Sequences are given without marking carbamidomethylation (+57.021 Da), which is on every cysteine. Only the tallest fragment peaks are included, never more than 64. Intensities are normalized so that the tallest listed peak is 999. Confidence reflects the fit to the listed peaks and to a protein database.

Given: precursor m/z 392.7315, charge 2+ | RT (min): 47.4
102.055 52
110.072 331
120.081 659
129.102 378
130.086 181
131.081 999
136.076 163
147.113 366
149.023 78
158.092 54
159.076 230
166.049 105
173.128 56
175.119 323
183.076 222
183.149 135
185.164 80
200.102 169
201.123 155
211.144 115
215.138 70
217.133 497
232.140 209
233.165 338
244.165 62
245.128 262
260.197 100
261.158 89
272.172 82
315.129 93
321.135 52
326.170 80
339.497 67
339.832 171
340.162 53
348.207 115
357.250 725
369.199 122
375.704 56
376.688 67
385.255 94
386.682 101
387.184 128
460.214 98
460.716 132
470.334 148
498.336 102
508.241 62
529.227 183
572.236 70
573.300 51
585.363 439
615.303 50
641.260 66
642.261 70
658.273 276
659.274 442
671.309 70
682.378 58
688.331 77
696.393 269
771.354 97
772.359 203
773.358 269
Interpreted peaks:
* 129.10 = y1-18
* 130.09 = y1-17
* 147.11 = y1
* 183.08 = b2-17
* 200.10 = b2
* 260.20 = y2
* 315.13 = b3
* 326.17 = internal DLP
* 348.21 = y6-18^2
* 357.25 = y3
* 470.33 = y4
* 508.24 = b5-17
* 585.36 = y5
* 696.39 = y6-17
Match: AQDLPLK (0.99)
Precursor mass error: -0.8 ppm
Share of listed intensity explained: 29%
Cleavages seen: 5 of 6
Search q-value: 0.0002
Organism: Mus musculus
Neutral mass: 783.448 Da

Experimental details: The sample is from Mus musculus. Sample conditions: genotype: wild type; material: bladder; extract: integral membrane fraction (carbonate-extracted); time: adult. Digestion enzyme: trypsin.